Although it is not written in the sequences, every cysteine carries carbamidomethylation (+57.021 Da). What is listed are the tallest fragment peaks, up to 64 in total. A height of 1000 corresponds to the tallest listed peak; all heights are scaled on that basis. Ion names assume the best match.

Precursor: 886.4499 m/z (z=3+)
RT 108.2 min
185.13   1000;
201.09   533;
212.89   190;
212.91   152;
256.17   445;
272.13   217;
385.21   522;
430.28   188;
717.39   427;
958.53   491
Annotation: 185.13 [b(2)], 201.09 [AE internal], 256.17 [b(3)], 272.13 [AAE internal], 385.21 [b(4)], 430.28 [y(4)], 717.39 [y(7)], 958.53 [y(10)]
Proposed peptide: IAAEITDEELRDEVDGALSAEAALR
Match probability: 0.90
Modifications: none | Elemental formula: C111H185N31O44 | Calculated monoisotopic mass: 2656.3192 Da | Explained intensity: 92% | Bond coverage: 6 of 24 | Observed mass: 2656.328 Da | Order not fixed by the main ion series: I1-A2, I5-D15, G16-L18, S19-E21, A22-R25

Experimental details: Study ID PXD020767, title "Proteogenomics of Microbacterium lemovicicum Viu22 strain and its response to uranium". Origin (species): Microbacterium sp. LEw-1055. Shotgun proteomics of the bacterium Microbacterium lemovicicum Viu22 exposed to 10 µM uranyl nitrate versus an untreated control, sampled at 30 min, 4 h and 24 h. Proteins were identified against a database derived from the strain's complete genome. Sample details: strain: Viu22. Enzyme: trypsin. Tandem mass spectra were obtained on Q Exactive HF.